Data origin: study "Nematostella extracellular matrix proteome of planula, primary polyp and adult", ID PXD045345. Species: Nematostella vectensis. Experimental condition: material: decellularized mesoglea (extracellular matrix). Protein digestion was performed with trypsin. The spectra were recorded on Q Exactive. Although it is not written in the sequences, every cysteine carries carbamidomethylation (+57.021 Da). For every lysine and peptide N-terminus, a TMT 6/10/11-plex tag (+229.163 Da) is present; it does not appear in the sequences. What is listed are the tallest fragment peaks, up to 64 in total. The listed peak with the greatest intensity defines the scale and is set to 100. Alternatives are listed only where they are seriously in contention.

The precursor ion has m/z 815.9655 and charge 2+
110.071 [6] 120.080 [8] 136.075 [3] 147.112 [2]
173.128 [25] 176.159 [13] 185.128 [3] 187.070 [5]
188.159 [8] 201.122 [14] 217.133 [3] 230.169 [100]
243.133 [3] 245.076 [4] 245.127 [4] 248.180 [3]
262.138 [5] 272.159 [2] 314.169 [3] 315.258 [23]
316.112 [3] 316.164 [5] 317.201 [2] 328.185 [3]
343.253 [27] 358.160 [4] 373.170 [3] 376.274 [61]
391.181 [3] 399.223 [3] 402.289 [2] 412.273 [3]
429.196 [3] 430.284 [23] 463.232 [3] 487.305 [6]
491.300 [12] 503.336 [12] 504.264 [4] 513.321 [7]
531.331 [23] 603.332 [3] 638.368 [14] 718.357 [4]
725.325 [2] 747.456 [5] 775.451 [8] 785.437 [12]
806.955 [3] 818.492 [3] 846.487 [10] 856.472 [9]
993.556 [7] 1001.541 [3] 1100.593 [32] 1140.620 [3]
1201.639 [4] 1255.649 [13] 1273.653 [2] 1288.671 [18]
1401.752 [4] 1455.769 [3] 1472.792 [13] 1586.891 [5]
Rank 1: ISTPFAFFDK
ID confidence: firm
Modified residues: only the fixed ones; Formula: C74[13C]8H121N13[15N]2O19; Calculated monoisotopic mass: 1629.9172 Da; Precursor mass error: -0.5 ppm; Explained intensity: 73%; Bonds covered: 8 of 9; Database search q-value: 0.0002; Taxon: Nematostella vectensis; Neutral mass: 1629.916 Da; Residues whose order the peaks leave open: P4-F5
Identified fragments: 120.080 (immonium F), 217.133 (int(PF-CO)), 230.169 (intact tag), 245.127 (int(PF)), 315.258 (a1), 316.164 (int(PFA)), 343.253 (b1), 376.274 (y1), 402.289 (a2), 412.273 (b2-H2O), 430.284 (b2), 463.232 (int(PFAF)), 491.300 (y2), 503.336 (a3), 513.321 (b3-H2O), 531.331 (b3), 638.368 (y3), 725.325 (int(PFAFFD)), 747.456 (a5), 775.451 (b5), 785.437 (y4), 806.955 (prec-H2O++), 818.492 (a6), 846.487 (b6), 856.472 (y5), 993.556 (b7), 1100.593 (y7), 1140.620 (b8), 1201.639 (y8), 1255.649 (b9), 1288.671 (y9)